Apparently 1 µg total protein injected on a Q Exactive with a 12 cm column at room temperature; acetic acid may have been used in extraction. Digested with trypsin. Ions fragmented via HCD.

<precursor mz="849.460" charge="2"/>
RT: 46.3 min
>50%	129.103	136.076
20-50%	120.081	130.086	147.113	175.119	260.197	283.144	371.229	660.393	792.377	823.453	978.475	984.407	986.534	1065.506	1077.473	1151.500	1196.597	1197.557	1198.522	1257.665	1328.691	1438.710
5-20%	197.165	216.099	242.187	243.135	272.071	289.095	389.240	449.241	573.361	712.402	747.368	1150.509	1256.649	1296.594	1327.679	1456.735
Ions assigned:
| m/z | ion |
|---|---|
| 147.113 | y1 +K |
| 260.197 | y2 +I |
| 389.240 | y3 +E |
| 573.361 | y5 +AL |
| 660.393 | y6 +S |
| 823.453 | y7 +Y |
| 1256.649 | y11 |
| 1456.735 | y13 +EA |
| 242.187 | b2 +KL |
| 371.229 | b3 +E |
| 712.402 | b7 |
| 1196.597 | b11 |
| 1438.710 | b13 +LE |
| 129.103 | y1-H2O |
| 130.086 | y1-NH3 |
| 243.135 | internal LE |
| 136.076 | Y immonium |
Peptide candidates:
- KLEAGNVYYSALEIK: confident, 99%
Modified residues: none | Molecular formula: C78H124N18O24 | Intensity explained: 50% | Cleavages seen: 11 of 14 | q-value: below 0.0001 | Measured neutral mass: 1696.905 Da | Stretches of unproven order: K1-L2, G5-V7